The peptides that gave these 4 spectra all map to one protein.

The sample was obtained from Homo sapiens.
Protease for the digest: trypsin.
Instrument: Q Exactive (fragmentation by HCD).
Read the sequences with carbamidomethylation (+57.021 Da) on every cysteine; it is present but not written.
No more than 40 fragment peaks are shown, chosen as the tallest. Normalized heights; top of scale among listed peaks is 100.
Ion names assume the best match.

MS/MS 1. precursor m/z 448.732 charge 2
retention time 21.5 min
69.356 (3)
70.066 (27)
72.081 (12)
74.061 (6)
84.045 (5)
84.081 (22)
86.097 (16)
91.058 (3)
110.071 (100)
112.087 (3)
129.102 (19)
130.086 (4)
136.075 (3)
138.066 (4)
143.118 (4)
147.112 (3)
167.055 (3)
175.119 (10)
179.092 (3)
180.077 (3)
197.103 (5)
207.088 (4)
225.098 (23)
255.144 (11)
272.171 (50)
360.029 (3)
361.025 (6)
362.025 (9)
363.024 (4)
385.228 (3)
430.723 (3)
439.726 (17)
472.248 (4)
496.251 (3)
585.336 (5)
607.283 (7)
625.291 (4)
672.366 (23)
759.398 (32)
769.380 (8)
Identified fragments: 175.119 (y1 +R), 272.171 (y2 +P), 472.248 (y4 +AE), 585.336 (y5 +L), 672.366 (y6 +S), 759.398 (y7 +S), 225.098 (b2 +HS), 496.251 (b5 +SLA), 625.291 (b6 +E), 255.144 (y2-NH3), 207.088 (b2-H2O), 607.283 (b6-H2O), 197.103 (a2), 439.726 (p-H2O++), 70.066 (Imm-P), 84.045 (Imm-E-H2O), 86.097 (Imm-L/I), 110.071 (Imm-H), 112.087 (Imm-R-NH3)
Rank 1: HSSLAEPR (99%)

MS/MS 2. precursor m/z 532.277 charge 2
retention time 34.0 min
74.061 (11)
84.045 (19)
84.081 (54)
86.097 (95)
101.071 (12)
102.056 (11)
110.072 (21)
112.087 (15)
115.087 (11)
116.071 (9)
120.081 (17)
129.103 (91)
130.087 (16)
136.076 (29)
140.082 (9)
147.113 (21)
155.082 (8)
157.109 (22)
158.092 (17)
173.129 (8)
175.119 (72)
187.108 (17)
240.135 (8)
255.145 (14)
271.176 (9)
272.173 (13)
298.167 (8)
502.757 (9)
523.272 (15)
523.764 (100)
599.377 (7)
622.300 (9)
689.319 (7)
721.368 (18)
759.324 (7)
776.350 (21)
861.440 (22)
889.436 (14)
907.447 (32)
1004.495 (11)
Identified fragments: 175.119 (y1 +R), 622.300 (y5), 721.368 (y6 +V), 907.447 (y7 +W), 689.319 (b5), 776.350 (b6 +S), 889.436 (b7 +L), 157.109 (y1-H2O), 158.092 (y1-NH3), 271.176 (y2-NH3), 759.324 (b6-NH3), 861.440 (a7), 523.272 (p-H2O++), 523.764 (p-NH3++), 86.097 (Imm-L/I), 112.087 (Imm-R-NH3)
Rank 1: RWVCSSLR (99%)

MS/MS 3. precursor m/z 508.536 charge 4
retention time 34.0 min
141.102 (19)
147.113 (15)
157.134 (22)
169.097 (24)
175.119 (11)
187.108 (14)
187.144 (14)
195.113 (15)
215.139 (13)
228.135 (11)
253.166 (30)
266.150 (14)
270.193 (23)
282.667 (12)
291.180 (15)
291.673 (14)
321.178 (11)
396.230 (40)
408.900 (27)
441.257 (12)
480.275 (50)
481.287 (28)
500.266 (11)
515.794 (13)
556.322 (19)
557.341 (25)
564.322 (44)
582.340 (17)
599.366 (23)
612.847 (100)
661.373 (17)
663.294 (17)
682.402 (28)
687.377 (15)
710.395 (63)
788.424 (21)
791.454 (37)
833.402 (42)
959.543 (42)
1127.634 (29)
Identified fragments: 175.119 (y1 +R), 557.341 (y5), 791.454 (y7 +PH), 396.230 (y7++), 959.543 (y9 +PA), 480.275 (y9++), 515.794 (y10++ +A), 1127.634 (y11 +P), 564.322 (y11++), 612.847 (y12++ +P), 408.900 (y12+++), 661.373 (y13++ +P), 270.193 (b2 +LR), 481.287 (b4 +PN), 582.340 (b5 +T), 291.673 (b5++), 710.395 (b6 +Q), 253.166 (b2-NH3), 282.667 (b5-H2O++), 682.402 (a6), 141.102 (internal-PA-CO), 169.097 (internal-PA), 187.144 (internal-TL-CO), 195.113 (internal-PP), 215.139 (internal-TL), 266.150 (internal-PPA)
Rank 1: LRPNTQPPPAPAPHATLPR (99%)

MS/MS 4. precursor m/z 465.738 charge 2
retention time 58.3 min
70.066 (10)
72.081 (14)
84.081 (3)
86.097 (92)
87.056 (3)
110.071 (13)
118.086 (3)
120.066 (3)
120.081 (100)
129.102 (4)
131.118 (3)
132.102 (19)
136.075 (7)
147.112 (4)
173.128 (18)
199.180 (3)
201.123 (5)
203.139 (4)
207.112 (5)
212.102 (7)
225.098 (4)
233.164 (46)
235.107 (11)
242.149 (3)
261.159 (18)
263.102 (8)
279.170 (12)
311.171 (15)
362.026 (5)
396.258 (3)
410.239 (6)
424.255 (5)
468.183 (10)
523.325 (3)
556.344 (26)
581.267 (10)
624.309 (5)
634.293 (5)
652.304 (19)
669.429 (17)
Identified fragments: 132.102 (y1 +L), 279.170 (y2 +F), 225.098 (b2 +HS), 468.183 (b4 +QD), 581.267 (b5 +L), 652.304 (b6 +A), 261.159 (y2-H2O), 634.293 (b6-H2O), 624.309 (a6), 86.097 (Imm-L/I), 110.071 (Imm-H), 120.081 (Imm-F)
Rank 1: HSQDLAFL (98%)

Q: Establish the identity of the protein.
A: Fatty acid synthase (FASN, P49327).